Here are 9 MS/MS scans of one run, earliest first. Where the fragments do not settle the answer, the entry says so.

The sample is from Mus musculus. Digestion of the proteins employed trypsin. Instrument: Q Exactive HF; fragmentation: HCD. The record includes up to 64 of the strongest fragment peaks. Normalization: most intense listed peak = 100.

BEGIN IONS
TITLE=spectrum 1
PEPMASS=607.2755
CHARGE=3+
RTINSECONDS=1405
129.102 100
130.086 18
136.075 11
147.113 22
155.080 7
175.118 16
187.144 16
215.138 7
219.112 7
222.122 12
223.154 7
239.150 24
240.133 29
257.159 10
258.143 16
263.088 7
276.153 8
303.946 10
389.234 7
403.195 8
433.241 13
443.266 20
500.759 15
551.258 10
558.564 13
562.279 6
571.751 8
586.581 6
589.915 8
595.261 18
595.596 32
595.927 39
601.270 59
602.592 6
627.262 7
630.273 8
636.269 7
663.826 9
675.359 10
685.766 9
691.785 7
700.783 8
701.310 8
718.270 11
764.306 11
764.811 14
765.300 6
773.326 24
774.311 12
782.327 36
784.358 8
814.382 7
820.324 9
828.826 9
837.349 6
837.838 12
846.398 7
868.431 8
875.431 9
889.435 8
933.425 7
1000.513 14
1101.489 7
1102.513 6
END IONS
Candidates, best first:
#1 QKYEETQAELEASQK and a potassium ion in place of a proton (+37.956 Da), position not fixed by the fragments (0.90)
Peak assignments: 129.102 (y(1)-H2O), 130.086 (y(1)-NH3), 136.075 (imm(Y)), 147.113 (y(1)), 239.150 (b(2)-H2O), 240.133 (b(2)-NH3), 257.159 (b(2)), 258.143 (y(2)-NH3), 403.195 (b(3)-NH3), 433.241 (y(4)), 562.279 (y(5)), 601.270 (precursor-H2O 3+), 627.262 (y(11)-H2O 2+), 636.269 (y(11) 2+), 675.359 (y(6)), 685.766 (b(11)-NH3 2+), 691.785 (y(12)-H2O 2+), 700.783 (y(12) 2+), 764.306 (b(13)-H2O 2+), 764.811 (b(13)-NH3 2+), 773.326 (b(13) 2+), 782.327 (y(13) 2+), 828.826 (b(14)-NH3 2+), 837.349 (b(14) 2+), 875.431 (y(8))

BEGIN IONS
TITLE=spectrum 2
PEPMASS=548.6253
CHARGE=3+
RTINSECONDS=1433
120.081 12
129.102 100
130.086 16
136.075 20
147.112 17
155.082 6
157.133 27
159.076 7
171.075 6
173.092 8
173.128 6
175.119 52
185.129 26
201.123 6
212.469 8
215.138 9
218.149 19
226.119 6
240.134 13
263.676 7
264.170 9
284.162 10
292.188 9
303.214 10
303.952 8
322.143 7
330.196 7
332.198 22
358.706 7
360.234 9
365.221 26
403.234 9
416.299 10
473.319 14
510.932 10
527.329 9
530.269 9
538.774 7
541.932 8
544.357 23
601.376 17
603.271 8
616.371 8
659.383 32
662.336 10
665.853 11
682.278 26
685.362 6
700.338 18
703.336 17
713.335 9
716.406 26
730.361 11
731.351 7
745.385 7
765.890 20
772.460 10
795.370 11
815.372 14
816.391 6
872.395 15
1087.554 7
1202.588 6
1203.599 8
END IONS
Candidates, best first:
#1 IAEK(cam)DEEIDQLKR (0.20)
#2 IAEKDEE(cam)IDQLKR (0.20)
#3 IAEKDE(cam)EIDQLKR (0.20)
#4 IAEKD(cam)EEIDQLKR (0.10)
Localization is not certain.
Peak assignments (top candidate): 157.133 (a(2)), 175.119 (y(1)), 185.129 (b(2)), 264.170 (y(4)-NH3 2+), 303.214 (y(2)), 330.196 (y(5) 2+), 416.299 (y(3)), 510.932 (y(12) 3+), 527.329 (y(4)-NH3), 544.357 (y(4)), 659.383 (y(5)), 665.853 (y(10) 2+), 730.361 (y(11) 2+), 765.890 (y(12) 2+), 772.460 (y(6)), 872.395 (b(7))

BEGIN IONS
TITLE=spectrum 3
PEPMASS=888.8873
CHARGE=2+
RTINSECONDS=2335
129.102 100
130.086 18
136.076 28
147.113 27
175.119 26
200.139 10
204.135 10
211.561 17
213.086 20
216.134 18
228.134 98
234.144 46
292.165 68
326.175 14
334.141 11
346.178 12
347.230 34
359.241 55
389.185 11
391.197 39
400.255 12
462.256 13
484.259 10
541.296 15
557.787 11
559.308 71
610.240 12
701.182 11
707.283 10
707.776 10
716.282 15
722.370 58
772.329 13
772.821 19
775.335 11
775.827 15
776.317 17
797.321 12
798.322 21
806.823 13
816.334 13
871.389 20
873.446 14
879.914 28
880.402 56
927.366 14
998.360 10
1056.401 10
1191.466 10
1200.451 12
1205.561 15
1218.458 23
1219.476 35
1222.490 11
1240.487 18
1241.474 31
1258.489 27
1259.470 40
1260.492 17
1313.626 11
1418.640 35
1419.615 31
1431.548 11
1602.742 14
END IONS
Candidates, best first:
#1 LNYKPQEEYPDLSK + an iron(III) ion in place of three protons (+52.911 Da) (site open) (0.90)
Peak assignments: 129.102 (y(1)-H2O), 130.086 (y(1)-NH3), 136.076 (imm(Y)), 147.113 (y(1)), 200.139 (a(2)), 213.086 (PD internal), 216.134 (y(2)-H2O), 228.134 (b(2)), 234.144 (y(2)), 292.165 (YK internal), 347.230 (y(3)), 391.197 (b(3)), 462.256 (y(4)), 541.296 (y(5)-H2O), 559.308 (y(5)), 722.370 (y(6)), 806.823 (b(13)-H2O 2+), 873.446 (b(7)), 1200.451 (b(9)-H2O), 1218.458 (b(9)), 1258.489 (y(10))

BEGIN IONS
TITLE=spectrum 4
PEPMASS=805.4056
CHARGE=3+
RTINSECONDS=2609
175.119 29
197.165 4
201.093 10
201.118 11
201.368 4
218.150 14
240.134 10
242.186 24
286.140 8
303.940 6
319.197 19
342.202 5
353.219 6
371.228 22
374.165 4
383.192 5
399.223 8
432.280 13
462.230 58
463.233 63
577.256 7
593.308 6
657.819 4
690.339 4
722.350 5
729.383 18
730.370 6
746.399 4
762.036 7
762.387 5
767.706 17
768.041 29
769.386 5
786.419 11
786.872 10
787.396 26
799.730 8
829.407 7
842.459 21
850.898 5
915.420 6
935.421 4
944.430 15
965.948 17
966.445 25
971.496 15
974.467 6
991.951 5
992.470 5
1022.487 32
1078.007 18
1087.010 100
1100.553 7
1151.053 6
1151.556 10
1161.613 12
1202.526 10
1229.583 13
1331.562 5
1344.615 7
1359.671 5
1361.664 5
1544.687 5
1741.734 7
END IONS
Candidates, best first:
#1 IKELTERAEDEEEIN(-nh3)AELTAK (0.70)
Peak assignments: 218.150 (y(2)), 242.186 (b(2)), 319.197 (y(3)), 353.219 (b(3)-H2O), 371.228 (b(3)), 432.280 (y(4)), 593.308 (b(10) 2+), 722.350 (b(12) 2+), 729.383 (y(7)), 767.706 (y(20) 3+), 768.041 (y(20) 3+ isotope), 786.872 (b(13) 2+), 799.730 (precursor-NH3 3+), 842.459 (y(8)), 850.898 (y(15) 2+), 915.420 (y(16) 2+), 965.948 (y(17) 2+), 966.445 (y(17) 2+ isotope), 971.496 (y(9)), 991.951 (b(17) 2+), 1022.487 (y(18) 2+), 1078.007 (y(19)-H2O 2+), 1087.010 (y(19) 2+), 1100.553 (y(10)), 1151.053 (y(20) 2+), 1151.556 (y(20) 2+ isotope), 1229.583 (y(11)), 1344.615 (y(12)), 1544.687 (y(14))

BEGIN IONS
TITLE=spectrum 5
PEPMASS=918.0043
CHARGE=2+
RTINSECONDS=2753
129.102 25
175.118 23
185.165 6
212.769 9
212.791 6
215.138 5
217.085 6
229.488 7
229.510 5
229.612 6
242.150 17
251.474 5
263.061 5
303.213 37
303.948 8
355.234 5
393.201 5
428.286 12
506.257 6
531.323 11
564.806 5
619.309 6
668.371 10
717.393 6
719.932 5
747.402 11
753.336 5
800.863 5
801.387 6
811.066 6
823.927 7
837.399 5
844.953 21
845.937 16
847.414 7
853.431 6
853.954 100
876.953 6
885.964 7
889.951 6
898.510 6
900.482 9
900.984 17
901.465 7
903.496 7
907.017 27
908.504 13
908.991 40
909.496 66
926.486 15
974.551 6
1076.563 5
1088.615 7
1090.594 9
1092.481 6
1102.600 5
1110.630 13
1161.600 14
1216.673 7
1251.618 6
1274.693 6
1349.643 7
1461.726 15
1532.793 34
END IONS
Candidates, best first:
#1 IQLELNQVKSEIDRK with a sodium ion in place of a proton (+21.982 Da); the site is not settled (0.90)
Peak assignments: 129.102 (y(1)-H2O), 242.150 (b(2)), 303.213 (y(2)), 355.234 (b(3)), 506.257 (b(4)), 531.323 (y(4)), 747.402 (y(6)), 844.953 (b(14) 2+), 908.991 (precursor-H2O 2+), 909.496 (precursor-NH3 2+), 974.551 (y(8)), 1088.615 (b(9)), 1102.600 (y(9)), 1216.673 (y(10)), 1532.793 (b(13))

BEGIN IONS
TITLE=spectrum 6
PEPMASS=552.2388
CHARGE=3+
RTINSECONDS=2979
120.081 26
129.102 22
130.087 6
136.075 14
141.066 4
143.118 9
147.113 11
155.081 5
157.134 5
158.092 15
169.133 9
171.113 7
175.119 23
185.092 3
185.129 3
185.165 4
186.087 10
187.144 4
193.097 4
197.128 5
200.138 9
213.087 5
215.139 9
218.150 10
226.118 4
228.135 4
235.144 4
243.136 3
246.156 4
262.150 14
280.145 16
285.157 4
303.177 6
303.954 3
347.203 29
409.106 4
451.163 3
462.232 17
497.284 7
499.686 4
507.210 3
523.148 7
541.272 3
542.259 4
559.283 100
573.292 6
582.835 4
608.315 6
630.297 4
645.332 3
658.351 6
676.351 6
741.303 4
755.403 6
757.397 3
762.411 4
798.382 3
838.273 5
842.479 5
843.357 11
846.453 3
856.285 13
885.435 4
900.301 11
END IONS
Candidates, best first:
#1 NAVTQEFGPVPDTAR and an iron(III) ion in place of three protons (+52.911 Da), position not fixed by the fragments (0.90)
Peak assignments: 120.081 (imm(F)), 143.118 (AV-CO internal), 155.081 (GP internal), 158.092 (a(2)), 169.133 (PV-CO internal), 171.113 (AV internal), 175.119 (y(1)), 185.092 (PD-CO internal), 186.087 (b(2)), 197.128 (PV internal), 213.087 (PD internal), 246.156 (y(2)), 280.145 (y(5) 2+), 285.157 (b(3)), 347.203 (y(3)), 462.232 (y(4)), 541.272 (y(5)-H2O), 542.259 (y(5)-NH3), 559.283 (y(5)), 658.351 (y(6)), 755.403 (y(7)), 900.301 (b(8))

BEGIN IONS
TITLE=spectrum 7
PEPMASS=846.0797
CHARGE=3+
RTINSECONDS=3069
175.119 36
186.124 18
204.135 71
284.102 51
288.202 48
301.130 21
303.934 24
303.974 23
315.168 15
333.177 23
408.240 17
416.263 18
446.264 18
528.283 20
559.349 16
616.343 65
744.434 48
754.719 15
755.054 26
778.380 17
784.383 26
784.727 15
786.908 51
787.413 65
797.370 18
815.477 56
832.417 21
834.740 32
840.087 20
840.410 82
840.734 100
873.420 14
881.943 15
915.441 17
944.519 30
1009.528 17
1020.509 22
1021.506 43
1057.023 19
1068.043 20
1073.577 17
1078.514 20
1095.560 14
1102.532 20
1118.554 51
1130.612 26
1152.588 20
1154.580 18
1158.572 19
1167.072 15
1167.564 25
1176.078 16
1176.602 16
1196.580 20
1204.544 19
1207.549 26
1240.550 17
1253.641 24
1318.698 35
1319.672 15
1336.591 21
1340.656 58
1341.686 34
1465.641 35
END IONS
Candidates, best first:
#1 WNTEDKVSHVSTGGGASLELLEGK with a sodium ion in place of a proton (+21.982 Da); the site is not settled (0.90)
Peak assignments: 186.124 (y(2)-H2O), 204.135 (y(2)), 284.102 (b(2)-NH3), 301.130 (b(2)), 315.168 (y(3)-H2O), 333.177 (y(3)), 446.264 (y(4)), 559.349 (y(5)), 832.417 (y(17) 2+), 840.087 (precursor-H2O 3+), 840.410 (precursor-NH3 3+), 873.420 (b(7)), 881.943 (y(18) 2+), 1021.506 (y(10)-NH3), 1068.043 (y(21) 2+), 1095.560 (y(11)), 1102.532 (b(21) 2+), 1118.554 (y(22) 2+), 1152.588 (y(12)), 1167.072 (b(22) 2+), 1167.564 (b(22) 2+ isotope), 1196.580 (b(10)), 1253.641 (y(13)), 1340.656 (y(14))

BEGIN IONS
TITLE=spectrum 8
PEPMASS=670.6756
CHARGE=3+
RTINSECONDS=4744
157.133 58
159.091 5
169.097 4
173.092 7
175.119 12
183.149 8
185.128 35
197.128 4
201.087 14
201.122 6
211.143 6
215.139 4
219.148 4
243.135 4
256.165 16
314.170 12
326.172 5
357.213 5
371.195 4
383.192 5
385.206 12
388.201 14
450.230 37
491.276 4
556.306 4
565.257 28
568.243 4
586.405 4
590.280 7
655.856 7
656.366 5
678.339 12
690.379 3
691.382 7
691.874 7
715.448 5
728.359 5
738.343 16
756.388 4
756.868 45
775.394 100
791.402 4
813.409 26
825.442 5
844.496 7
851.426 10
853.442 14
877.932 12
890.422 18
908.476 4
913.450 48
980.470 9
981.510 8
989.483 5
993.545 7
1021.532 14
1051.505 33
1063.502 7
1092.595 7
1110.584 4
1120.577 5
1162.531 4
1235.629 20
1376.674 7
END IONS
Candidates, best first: none found

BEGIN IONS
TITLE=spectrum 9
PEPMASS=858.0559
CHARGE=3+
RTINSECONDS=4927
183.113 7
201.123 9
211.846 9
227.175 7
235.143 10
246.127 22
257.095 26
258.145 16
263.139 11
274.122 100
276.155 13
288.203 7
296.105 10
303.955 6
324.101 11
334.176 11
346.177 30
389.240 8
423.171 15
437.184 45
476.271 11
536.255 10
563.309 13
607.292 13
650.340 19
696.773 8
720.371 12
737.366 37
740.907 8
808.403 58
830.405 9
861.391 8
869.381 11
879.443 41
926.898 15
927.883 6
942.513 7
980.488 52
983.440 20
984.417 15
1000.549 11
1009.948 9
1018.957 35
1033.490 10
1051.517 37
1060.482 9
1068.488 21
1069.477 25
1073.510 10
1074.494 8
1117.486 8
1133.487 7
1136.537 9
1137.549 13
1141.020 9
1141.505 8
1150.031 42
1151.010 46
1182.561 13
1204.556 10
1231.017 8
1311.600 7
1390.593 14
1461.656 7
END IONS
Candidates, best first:
#1 LC(cam)YVALDFEQEMATAASSSSLEK plus a sodium ion in place of a proton (+21.982 Da), site not determined (0.90)
Peak assignments: 183.113 (SL-H2O internal), 201.123 (SL internal), 235.143 (YV-CO internal), 246.127 (a(2)), 258.145 (y(2)-H2O), 263.139 (YV internal), 274.122 (b(2)), 276.155 (y(2)), 296.105 (C(cam)Y-CO internal), 324.101 (C(cam)Y internal), 334.176 (YVA internal), 389.240 (y(3)), 423.171 (C(cam)YV internal), 437.184 (b(3)), 476.271 (y(4)), 536.255 (b(4)), 563.309 (y(5)), 607.292 (b(5)), 650.340 (y(6)), 720.371 (b(6)), 737.366 (y(7)), 808.403 (y(8)), 869.381 (y(16) 2+), 879.443 (y(9)), 926.898 (y(17) 2+), 980.488 (y(10)), 983.440 (y(18) 2+), 1009.948 (y(19)-H2O 2+), 1018.957 (y(19) 2+), 1051.517 (y(11)), 1068.488 (y(20) 2+), 1141.020 (y(21)-H2O 2+), 1141.505 (y(21)-NH3 2+), 1150.031 (y(21) 2+), 1182.561 (y(12)), 1390.593 (b(11)), 1461.656 (y(14))